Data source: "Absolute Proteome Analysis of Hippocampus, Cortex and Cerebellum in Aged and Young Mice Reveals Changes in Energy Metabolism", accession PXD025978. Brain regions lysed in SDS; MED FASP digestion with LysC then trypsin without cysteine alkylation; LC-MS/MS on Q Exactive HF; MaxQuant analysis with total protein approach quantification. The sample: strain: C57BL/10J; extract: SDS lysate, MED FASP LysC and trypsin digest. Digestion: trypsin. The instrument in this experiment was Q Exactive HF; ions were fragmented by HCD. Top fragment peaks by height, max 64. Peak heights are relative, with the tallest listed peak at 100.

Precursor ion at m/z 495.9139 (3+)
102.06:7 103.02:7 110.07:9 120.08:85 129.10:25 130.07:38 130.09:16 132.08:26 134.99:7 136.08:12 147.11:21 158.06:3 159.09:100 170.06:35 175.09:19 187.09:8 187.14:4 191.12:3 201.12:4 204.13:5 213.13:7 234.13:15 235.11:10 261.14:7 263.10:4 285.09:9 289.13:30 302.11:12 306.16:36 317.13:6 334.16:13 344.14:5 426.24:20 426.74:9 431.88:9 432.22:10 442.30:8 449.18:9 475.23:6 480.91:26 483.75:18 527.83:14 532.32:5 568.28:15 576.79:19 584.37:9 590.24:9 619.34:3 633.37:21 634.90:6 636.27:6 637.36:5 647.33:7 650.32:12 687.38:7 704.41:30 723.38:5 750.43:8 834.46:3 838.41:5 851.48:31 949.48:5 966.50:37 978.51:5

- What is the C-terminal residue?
  Lysine [K].

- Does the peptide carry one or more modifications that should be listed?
  No, none to report.

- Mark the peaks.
  147.11  y1 +K
532.32  y4 +RTQ
633.37  y5 +T
704.41  y6 +A
851.48  y7 +F
426.24  y7^2+
966.50  y8 +D
483.75  y8^2+
576.79  y9^2+ +W
650.32  y10^2+ +F
334.16  b2 +WF
129.10  y1-H2O
130.09  y1-NH3
687.38  y6-NH3
834.46  y7-NH3
949.48  y8-NH3
568.28  y9-NH3^2+
306.16  a2
235.11  int. DF-CO
263.10  int. DF
302.11  int. WD
449.18  int. FWD
120.08  imm. F
159.09  imm. W

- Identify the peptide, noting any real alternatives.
  WFWDFATRTQK, 99%

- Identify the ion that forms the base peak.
  m/z: 159.09 | Ion: imm. W | Description: the immonium ion of tryptophan

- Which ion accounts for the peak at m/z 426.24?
  m/z 426.24: y7^2+, the last 7 residues (FATRTQK), charge 2+.

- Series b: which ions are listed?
  b2.

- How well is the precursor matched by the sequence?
  m/z (calc) = 495.9140; error = -0.1 ppm.